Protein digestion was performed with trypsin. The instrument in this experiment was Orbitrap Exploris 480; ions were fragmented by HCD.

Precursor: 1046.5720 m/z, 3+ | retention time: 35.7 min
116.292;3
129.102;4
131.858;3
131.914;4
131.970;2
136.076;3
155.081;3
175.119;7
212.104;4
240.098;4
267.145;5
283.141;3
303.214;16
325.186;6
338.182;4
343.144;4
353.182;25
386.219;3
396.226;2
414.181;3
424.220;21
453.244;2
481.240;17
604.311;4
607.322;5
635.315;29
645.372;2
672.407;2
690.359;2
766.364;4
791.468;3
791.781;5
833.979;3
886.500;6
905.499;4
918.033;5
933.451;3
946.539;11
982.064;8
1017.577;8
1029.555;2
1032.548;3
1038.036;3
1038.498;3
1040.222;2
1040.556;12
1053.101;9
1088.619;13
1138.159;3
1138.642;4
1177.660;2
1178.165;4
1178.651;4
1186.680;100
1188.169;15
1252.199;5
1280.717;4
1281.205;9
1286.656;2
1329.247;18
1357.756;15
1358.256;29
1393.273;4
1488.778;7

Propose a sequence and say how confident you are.
1) [Gln->pyro-Glu]-QQLAGPGMPVAAAAGPAPVRENSILLIGGDKR: 99%

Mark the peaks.
mz,ion
1186.68,y24(2+)
1358.26,y28(2+)+i
635.32,b7
353.18,b3
424.22,b4
1329.25,y27(2+)
481.24,b5
303.21,y2
1357.76,y28(2+)
1088.62,y22(2+)
1040.56,prec-18(3+)
946.54,y18(2+)
1053.10,y21(2+)
982.06,y19(2+)
1017.58,y20(2+)
175.12,y1
325.19,a3
1252.20,y25(2+)
918.03,y17(2+)
607.32,a7
1178.17,y24-17(2+)
240.10,b2
1280.72,y26(2+)
1393.27,y29(2+)
212.10,a2
343.14,int(GPGM)
766.36,b8
1138.16,y23(2+)
155.08,int(GP)
833.98,y15(2+)
283.14,int(AGPG)
396.23,a4
645.37,y6
1177.66,y24-18(2+)

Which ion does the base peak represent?
What appears at m/z 1186.680 is y24(2+), namely the last 24 residues (PVAAAAGPAPVRENSILLIGGDKR), charge 2+.

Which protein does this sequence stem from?
Major facilitator superfamily MFS_1 (Amuc_1424, B2UKX3), residues 273 to 304.

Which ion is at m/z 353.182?
Peak at m/z 353.182, assigned b3: the first 3 residues (QQL), charge 1+.

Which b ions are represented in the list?
b2, b3, b4, b5, b7 and b8.